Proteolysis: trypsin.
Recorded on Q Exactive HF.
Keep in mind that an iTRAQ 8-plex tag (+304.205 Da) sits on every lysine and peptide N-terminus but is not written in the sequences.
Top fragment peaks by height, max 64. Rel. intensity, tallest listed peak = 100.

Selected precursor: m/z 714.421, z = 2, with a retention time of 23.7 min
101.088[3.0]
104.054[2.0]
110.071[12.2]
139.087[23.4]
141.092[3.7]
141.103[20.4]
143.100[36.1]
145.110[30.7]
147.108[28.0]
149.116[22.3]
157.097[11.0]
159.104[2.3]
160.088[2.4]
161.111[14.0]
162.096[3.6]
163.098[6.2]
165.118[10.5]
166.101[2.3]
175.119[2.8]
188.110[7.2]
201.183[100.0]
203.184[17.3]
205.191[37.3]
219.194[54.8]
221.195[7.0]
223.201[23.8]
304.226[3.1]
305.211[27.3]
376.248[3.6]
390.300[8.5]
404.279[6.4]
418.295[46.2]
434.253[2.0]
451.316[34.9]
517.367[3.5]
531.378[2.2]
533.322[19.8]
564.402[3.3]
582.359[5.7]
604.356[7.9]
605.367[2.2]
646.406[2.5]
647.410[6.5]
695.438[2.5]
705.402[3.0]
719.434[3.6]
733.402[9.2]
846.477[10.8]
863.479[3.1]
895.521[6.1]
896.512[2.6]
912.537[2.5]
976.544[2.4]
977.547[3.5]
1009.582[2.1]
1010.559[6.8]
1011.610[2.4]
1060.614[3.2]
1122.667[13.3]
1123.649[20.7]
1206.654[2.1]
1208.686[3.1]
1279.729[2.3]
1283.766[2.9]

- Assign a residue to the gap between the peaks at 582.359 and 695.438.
  Observed difference: 113.079. Matching residue: leucine or isoleucine (L/I). Residue mass: 113.084.

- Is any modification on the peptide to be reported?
  Nope.

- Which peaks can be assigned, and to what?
  imm M = 104.054, intact tag = 305.211, a(1) = 390.300, b(1) = 418.295, y(1) = 451.316, b(2) = 533.322, y(2) = 582.359, b(3) = 604.356, y(3) = 695.438, a(4) = 705.402, b(4) = 733.402, b(5) = 846.477, y(5) = 895.521, y(6) = 1010.559

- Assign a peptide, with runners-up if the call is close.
  LDAELMK (0.99)